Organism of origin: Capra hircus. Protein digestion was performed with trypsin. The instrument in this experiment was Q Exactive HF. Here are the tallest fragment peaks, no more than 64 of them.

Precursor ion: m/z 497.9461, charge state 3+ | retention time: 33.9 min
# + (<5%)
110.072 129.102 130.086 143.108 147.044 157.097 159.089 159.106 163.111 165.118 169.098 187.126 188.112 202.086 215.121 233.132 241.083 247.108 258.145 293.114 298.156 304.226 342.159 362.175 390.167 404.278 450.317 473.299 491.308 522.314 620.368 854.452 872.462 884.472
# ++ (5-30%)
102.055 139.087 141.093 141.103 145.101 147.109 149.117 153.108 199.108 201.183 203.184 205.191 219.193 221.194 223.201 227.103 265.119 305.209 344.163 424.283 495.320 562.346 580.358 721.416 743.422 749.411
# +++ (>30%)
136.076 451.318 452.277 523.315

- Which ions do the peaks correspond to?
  {"451.318": "y_1", "580.358": "y_2", "743.422": "y_3", "872.462": "y_4", "452.277": "b_1", "523.315": "b_2", "620.368": "b_3", "749.411": "b_4", "562.346": "y_2-H2O", "854.452": "y_4-H2O", "424.283": "a_1", "495.320": "a_2", "721.416": "a_4", "141.103": "AP-CO internal", "169.098": "AP internal", "199.108": "PE-CO internal", "227.103": "PE internal", "265.119": "EY-CO internal", "293.114": "EY internal", "390.167": "PEY internal", "102.055": "imm. E", "136.076": "imm. Y", "305.209": "whole tag"}

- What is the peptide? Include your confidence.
  1. [iTRAQ8plex]-FAPEYEK[iTRAQ8plex]	99%

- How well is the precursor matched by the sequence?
  The error is -4.4 ppm, given a calculated m/z of 497.9483.

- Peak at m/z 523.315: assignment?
  You are looking at b_2 at m/z 523.315, which corresponds to the first 2 residues (FA), charge 1+.